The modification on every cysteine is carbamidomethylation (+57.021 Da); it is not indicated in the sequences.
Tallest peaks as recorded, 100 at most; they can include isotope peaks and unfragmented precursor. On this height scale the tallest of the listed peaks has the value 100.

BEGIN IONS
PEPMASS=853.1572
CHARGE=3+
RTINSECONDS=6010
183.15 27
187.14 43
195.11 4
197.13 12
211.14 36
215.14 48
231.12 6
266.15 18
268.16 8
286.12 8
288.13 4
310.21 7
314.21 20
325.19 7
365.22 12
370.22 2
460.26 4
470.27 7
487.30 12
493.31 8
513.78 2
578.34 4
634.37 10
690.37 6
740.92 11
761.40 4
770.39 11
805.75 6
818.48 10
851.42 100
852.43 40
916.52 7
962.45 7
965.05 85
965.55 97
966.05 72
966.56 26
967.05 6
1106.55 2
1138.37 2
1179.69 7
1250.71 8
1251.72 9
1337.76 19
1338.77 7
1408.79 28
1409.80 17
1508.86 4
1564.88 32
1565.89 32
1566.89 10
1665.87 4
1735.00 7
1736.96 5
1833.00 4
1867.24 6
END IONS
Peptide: TLVMALPPAVGVASATIFALFPSKR [secure, 99%]
PTMs: none; Formula: C120H197N29O30S; Monoisotopic mass: 2556.4502 Da; Mass error: -0.2 ppm; Bond coverage: 12 of 24; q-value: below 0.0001; From protein: Protein DMP1 (DMP1, Q9LVF4); Protein's organism: Arabidopsis thaliana; Precursor neutral mass: 2556.450 Da
Annotated peaks: 183.15 is int LP-CO, 187.14 is a2, 195.11 is int PP, 197.13 is b2-H2O, 211.14 is int LP, 215.14 is b2, 231.12 is int VM, 266.15 is int PPA, 268.16 is int PAV, 314.21 is b3, 325.19 is int PAVG, 365.22 is int PPAV, 470.27 is y4-NH3, 487.30 is y4, 634.37 is y5, 818.48 is y7, 916.52 is y18^2, 965.05 is y19^2, 965.55 is y19^2+i, 966.05 is y19^2+2i, 966.56 is y19^2+3i, 1179.69 is y10, 1337.76 is y12, 1338.77 is y12+i, 1408.79 is y13, 1409.80 is y13+i, 1564.88 is y15, 1565.89 is y15+i, 1566.89 is y15+2i, 1735.00 is y17

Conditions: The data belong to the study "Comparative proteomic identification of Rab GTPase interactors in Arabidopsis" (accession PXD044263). The analysed material came from Arabidopsis thaliana. Digestion was done with trypsin. Data acquired on Q Exactive.